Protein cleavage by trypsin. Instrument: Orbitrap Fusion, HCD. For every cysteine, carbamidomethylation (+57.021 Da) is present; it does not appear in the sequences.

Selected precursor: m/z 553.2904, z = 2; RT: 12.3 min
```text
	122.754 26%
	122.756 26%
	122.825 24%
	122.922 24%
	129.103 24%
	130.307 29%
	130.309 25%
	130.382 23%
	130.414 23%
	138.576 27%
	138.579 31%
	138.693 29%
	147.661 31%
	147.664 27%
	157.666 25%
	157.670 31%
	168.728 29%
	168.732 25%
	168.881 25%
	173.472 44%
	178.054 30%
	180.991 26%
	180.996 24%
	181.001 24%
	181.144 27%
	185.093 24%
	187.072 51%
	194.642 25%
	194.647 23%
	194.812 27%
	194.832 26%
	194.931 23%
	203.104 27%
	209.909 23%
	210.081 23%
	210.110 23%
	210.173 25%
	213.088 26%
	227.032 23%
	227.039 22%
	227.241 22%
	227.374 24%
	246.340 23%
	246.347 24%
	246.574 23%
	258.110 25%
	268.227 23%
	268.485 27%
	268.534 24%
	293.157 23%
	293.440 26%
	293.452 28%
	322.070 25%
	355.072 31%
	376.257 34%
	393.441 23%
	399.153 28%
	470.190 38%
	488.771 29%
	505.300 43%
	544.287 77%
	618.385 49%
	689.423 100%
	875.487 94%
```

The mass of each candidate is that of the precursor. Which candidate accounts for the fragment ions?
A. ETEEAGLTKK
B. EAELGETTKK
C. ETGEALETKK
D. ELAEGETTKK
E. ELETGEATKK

It's C: ETGEALETKK. How many b and y ions does each candidate match? 3 for A, 2 for B, 6 for C, 2 for D and 2 for E.

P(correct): 99%
Annotated peaks: 376.257: y_3, 505.300: y_4, 618.385: y_5, 689.423: y_6, 875.487: y_8, 488.771: y_9 2+, 129.103: y_1-H2O, 213.088: b_2-H2O, 399.153: b_4-H2O, 470.190: b_5-H2O, 203.104: a_2, 544.287: precursor-H2O 2+, 258.110: internal GEA